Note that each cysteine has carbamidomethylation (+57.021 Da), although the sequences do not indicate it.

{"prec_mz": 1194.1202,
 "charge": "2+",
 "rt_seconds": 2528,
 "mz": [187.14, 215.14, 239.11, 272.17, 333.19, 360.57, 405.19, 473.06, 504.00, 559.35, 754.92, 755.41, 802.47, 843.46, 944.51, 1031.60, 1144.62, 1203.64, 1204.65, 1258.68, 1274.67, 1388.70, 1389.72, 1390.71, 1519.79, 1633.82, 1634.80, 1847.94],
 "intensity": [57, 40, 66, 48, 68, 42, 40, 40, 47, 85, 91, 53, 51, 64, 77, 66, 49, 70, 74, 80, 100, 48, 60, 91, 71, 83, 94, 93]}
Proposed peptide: HTTSITINNFNSITGNTVSLPR - 90%
PTMs: none
Calculated monoisotopic mass: 2386.2241 Da
Mass error: +0.7 ppm
Bonds covered: 9 of 21
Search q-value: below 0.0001
Protein: Minichromosome maintenance protein 5 (MCM5, P29496)
Protein positions: 188-209
Precursor neutral mass: 2386.226 Da
Order taken from the database: H1-T2, T3-I5, T6-I7, N9-F10, S12-I13, G15-L20, P21-R22
Fragment matches:
y2 272.17
y8 843.46
y9 944.51
y11 1144.62
y12 1258.68
y14 1519.79
y15 1633.82
y17 1847.94
b2 239.11
y13-NH3 1388.70
y13-NH3 isotope 1389.72
y13-NH3 2nd isotope 1390.71

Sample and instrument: Sample: Saccharomyces cerevisiae. Experimental condition: method: Orbitrap Fusion Lumos, C-terminal FLAG tag dataset. The enzyme used for digestion was trypsin.